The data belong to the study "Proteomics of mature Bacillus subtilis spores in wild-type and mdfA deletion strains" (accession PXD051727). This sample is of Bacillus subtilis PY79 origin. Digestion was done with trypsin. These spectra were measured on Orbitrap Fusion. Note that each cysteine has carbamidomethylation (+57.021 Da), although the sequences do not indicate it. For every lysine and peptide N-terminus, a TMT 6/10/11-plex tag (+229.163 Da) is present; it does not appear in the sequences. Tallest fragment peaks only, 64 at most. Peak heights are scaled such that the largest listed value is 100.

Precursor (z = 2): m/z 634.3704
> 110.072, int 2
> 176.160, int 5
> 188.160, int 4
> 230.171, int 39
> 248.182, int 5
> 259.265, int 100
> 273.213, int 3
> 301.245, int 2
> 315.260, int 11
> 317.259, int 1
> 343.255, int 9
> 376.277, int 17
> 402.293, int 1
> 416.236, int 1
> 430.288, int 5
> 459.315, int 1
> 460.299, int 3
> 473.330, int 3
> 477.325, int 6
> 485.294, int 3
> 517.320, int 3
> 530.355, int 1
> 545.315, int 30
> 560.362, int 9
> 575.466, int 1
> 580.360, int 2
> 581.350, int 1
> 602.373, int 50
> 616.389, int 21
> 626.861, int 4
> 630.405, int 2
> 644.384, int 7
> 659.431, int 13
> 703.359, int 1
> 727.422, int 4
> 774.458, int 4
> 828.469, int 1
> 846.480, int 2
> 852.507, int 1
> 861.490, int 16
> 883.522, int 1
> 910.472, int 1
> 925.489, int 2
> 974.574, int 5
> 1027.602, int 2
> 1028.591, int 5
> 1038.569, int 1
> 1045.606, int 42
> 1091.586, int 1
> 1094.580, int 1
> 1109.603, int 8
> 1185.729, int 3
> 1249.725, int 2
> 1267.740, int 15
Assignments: 230.171: tag ion | 315.260: a1 | 343.255: b1 | 376.277: y1 | 402.293: a2 | 430.288: b2 | 459.315: y2-H2O | 460.299: y2-NH3 | 477.325: y2 | 517.320: a3 | 545.315: b3 | 560.362: y3-CH4SO | 602.373: precursor-CH4SO++ | 616.389: a4 | 644.384: b4 | 659.431: y4-CH4SO | 727.422: b5-CH4SO | 774.458: y5-CH4SO | 828.469: b6-CH4SO | 861.490: y6-CH4SO | 925.489: y6 | 1267.740: precursor
Putative peptide: ISDVM(ox)TK
P(correct): 99%
Formula: C49[13C]8H100N10[15N]2O17S; Theoretical neutral mass: 1266.7259 Da; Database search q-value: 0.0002; Protein match: Inosine-5'-monophosphate dehydrogenase (guaB, P21879); Protein positions: 153-159